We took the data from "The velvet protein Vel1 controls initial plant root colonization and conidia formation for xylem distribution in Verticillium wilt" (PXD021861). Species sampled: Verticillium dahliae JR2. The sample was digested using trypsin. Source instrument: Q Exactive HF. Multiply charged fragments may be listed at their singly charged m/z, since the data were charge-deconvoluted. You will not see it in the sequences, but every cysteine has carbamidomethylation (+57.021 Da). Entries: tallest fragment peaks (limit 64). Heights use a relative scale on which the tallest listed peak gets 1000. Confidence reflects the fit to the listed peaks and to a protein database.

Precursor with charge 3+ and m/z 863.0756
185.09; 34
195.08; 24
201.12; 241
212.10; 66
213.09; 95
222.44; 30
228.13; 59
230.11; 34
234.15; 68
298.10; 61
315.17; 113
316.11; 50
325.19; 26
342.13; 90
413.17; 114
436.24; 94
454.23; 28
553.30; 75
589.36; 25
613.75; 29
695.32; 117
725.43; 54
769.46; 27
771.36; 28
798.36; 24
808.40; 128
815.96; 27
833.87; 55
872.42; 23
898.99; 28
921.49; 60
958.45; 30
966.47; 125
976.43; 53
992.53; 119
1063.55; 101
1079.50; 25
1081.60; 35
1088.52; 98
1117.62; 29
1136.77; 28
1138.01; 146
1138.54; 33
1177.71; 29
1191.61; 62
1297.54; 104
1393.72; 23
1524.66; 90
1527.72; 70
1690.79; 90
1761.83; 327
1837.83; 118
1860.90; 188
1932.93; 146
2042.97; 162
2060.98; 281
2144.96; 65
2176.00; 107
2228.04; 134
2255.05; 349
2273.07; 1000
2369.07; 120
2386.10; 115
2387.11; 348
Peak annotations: no ion series assigned
Rank 1: no confident match
Observed mass: 2586.205 Da